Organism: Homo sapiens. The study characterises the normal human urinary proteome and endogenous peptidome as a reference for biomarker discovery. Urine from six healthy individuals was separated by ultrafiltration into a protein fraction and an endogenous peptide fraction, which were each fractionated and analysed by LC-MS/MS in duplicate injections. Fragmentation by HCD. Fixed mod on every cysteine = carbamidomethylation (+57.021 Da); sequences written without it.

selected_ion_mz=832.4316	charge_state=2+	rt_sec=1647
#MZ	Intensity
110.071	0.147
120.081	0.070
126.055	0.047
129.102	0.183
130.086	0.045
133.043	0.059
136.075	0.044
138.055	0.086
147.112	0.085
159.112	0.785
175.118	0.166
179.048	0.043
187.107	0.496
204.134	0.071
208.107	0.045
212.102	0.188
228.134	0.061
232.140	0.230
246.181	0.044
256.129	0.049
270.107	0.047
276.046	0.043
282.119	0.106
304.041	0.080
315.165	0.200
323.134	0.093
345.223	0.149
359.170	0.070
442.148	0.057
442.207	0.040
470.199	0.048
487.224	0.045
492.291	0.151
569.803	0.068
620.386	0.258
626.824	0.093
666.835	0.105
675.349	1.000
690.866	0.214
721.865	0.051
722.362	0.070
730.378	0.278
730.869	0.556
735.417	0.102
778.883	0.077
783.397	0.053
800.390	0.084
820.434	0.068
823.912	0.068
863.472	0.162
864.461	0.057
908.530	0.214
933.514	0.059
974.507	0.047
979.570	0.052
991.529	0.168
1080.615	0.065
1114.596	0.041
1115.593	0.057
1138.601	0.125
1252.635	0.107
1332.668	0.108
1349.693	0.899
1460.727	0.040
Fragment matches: 175.118 y1 +R, 232.140 y2 +G, 345.223 y3 +L, 492.291 y4 +F, 620.386 y5 +K, 735.417 y6 +D, 863.472 y7 +Q, 991.529 y8 +Q, 1138.601 y9 +F, 569.803 y9²⁺, 1252.635 y10 +N, 626.824 y10²⁺, 1349.693 y11 +P, 675.349 y11²⁺, 187.107 b2 +SV, 315.165 b3 +Q, 974.507 y8-NH3, 1332.668 y11-NH3, 666.835 y11-NH3²⁺, 1460.727 y12-NH3, 730.378 y12-H2O²⁺, 730.869 y12-NH3²⁺, 159.112 a2, 823.912 precursor-NH3²⁺, 212.102 int PN, 228.134 int VQ, 359.170 int PNF, 120.081 Imm-F
Assignment: SVQPNFQQDKFLGR (confident)
Molecular formula: C74H114N22O22; Precursor mass error: +0.5 ppm; Cleavages seen: 12 of 13; Taxon: Homo sapiens